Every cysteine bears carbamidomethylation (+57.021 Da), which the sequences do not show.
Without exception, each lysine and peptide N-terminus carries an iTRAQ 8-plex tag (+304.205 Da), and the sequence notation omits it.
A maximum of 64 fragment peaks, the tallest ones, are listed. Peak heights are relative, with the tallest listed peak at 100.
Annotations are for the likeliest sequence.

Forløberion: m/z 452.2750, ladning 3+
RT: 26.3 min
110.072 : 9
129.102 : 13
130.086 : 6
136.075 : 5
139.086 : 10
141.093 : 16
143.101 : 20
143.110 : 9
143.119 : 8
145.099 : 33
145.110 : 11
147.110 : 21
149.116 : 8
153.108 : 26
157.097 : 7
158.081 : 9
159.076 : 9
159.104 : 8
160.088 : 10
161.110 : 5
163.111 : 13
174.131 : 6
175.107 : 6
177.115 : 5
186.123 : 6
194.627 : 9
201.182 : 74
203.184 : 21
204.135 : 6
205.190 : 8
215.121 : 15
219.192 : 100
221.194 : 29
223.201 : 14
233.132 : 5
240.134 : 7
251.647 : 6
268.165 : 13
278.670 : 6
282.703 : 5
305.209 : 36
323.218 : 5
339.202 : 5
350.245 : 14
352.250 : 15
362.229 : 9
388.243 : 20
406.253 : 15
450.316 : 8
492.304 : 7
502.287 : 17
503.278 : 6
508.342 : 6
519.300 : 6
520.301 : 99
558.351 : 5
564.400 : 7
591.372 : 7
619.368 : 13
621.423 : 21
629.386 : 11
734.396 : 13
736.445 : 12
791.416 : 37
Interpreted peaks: 564.400 -> y2, 282.703 -> y2^2, 621.423 -> y3, 736.445 -> y4, 406.253 -> b1, 520.301 -> b2, 619.368 -> b3, 734.396 -> b4, 791.416 -> b5, 502.287 -> b2-H2O, 503.278 -> b2-NH3, 492.304 -> a2, 591.372 -> a3, 305.209 -> cleaved tag
Top hit: TNVDGLK (0.95)
Mods: only the fixed ones
Elemental formula: C45[13C]14H103N15[15N]2O18
Calculated mass: 1353.8077 Da
Share of listed intensity explained: 30%
Backbone bonds with an ion: 5 of 6
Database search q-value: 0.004
Protein: Laminin subunit beta-1 (C7M84_007646, A0A423TBN1)
Protein positions: 360-366
Protein's organism: Penaeus vannamei
Neutral mass: 1353.803 Da
Residues whose order the peaks leave open: L6-K7

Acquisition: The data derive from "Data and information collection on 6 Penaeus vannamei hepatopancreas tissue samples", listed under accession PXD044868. The biological source of the sample is Penaeus vannamei. Sample conditions: material: hepatopancreas; treatment: white spot syndrome virus infection; time: 12 h post infection. The proteins were cleaved with trypsin. Instrument used: Q Exactive HF.